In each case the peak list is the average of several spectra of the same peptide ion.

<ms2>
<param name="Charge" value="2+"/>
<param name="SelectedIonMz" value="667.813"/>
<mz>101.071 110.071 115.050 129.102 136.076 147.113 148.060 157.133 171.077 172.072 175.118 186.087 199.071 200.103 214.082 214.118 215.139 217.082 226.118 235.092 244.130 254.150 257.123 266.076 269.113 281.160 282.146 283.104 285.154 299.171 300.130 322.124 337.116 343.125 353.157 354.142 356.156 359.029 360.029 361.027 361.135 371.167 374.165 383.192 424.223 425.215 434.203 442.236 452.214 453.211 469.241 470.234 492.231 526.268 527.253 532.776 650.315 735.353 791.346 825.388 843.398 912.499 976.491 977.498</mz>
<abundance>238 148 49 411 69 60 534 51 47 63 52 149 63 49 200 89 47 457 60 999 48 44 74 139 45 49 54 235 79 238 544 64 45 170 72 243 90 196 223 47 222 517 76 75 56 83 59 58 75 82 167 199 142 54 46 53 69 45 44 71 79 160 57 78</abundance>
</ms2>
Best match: NGQAVGTNTIGSSE
Assignment confidence: 99%
Could also be: none in contention
Modifications: none; Bonds covered: 9 of 13
Annotation:
235.092  y2
300.130  b3
148.060  y1
371.167  b4
217.082  y2-H2O
354.142  b4-NH3
101.071  imm(Q)
299.171  QAV internal
283.104  b3-NH3
361.135  y4-H2O
470.234  b5
186.087  GQ internal
492.231  y5
453.211  b5-NH3
843.398  b9
374.165  GTNT internal
257.123  GQA internal
353.157  b4-H2O
825.388  b9-H2O
322.124  y3
172.072  b2
442.236  a5
200.103  QA internal
215.139  TI internal
527.253  b6
791.346  y8-NH3

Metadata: Biological source: Escherichia coli. The fragmentation method was HCD.